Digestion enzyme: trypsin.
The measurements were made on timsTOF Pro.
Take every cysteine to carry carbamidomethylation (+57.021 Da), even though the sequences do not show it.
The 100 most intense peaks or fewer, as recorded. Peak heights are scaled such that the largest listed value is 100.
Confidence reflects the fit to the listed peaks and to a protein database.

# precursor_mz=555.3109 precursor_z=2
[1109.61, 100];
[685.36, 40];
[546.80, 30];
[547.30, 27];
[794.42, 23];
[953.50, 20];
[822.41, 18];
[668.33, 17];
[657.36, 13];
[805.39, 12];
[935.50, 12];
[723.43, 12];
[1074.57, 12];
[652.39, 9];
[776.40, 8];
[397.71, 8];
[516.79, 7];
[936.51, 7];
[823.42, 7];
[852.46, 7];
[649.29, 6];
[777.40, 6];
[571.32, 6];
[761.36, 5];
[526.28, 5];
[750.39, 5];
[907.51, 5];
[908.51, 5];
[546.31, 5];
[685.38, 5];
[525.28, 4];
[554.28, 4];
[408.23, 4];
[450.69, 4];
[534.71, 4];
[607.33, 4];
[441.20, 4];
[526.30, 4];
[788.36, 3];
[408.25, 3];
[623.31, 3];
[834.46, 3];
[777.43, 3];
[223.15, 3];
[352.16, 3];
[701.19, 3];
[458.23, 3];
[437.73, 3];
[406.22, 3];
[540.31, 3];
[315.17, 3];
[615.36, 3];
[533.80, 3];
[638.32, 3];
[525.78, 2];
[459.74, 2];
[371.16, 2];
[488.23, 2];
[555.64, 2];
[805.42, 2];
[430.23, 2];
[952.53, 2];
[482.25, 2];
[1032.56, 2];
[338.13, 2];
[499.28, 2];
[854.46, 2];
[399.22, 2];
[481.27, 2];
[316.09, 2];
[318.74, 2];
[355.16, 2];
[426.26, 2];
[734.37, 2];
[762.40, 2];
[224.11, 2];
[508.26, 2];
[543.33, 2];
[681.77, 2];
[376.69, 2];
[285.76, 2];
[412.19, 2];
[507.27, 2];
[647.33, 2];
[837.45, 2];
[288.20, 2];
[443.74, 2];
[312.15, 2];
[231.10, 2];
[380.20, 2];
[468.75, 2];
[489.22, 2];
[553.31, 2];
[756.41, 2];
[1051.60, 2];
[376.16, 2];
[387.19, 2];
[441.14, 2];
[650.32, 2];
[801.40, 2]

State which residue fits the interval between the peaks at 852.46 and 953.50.
The interval measures 101.04 and matches threonine (T), residue mass 101.05.

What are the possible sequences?
RTEALNHIR
Confidence: almost certain, 99%

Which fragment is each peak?
288.20 y2+, 652.39 y5+, 723.43 y6+, 852.46 y7+, 953.50 y8+, 387.19 b3+, 458.23 b4+, 571.32 b5+, 685.36 b6+, 822.41 b7+, 935.50 b8+, 408.23 y3-NH3+, 834.46 y7-H2O+, 468.75 y8-NH3++, 441.20 b4-NH3+, 553.31 b5-H2O+, 668.33 b6-NH3+, 805.39 b7-NH3+, 459.74 b8-NH3++, 657.36 a6+, 794.42 a7+, 907.51 a8+, 546.31 precursor-H2O++, 546.80 precursor-NH3++, 1109.61 precursor+, 547.30 precursor-NH3++ M+1, 823.42 b7+ M+1, 908.51 a8+ M+1, 936.51 b8+ M+1